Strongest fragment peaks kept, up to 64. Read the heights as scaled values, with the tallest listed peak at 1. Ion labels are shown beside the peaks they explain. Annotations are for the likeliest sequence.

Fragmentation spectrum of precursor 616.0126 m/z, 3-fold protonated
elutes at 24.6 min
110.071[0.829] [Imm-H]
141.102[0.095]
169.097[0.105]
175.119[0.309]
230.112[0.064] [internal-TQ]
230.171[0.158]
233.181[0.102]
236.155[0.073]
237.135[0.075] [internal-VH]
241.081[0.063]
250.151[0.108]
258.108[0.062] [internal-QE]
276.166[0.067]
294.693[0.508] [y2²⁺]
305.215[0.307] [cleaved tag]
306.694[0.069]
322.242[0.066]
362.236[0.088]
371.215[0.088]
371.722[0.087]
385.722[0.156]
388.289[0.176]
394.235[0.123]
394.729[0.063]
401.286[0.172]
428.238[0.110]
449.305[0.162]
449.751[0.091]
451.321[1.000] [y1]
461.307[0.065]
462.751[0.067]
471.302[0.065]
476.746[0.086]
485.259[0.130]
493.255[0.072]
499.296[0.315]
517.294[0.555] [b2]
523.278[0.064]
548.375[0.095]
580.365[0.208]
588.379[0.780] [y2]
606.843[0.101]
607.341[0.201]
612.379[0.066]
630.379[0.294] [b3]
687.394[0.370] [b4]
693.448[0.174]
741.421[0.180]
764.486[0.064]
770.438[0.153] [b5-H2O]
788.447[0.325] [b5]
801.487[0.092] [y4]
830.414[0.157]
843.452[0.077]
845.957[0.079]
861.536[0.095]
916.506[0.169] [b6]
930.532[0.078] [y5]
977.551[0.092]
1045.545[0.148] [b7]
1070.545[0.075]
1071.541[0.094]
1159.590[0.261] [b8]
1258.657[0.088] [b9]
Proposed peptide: (tmtpro)-PDLGTQENVHK(tmtpro)
Confidence in the match: very strong
Calculated monoisotopic mass: 1845.0242 Da; Precursor mass error: -4.4 ppm; Share of listed intensity explained: 54%; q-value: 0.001; Protein match: Phosphatidylinositol transfer protein alpha isoform (PITPNA, Q00169); Location: 117-127; Species: Homo sapiens; Precursor neutral mass: 1845.016 Da

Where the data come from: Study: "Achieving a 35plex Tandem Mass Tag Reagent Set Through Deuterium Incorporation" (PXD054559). The sample under study is from Homo sapiens. Sample conditions: material: cells. The digestion used trypsin. Fragmentation | HCD.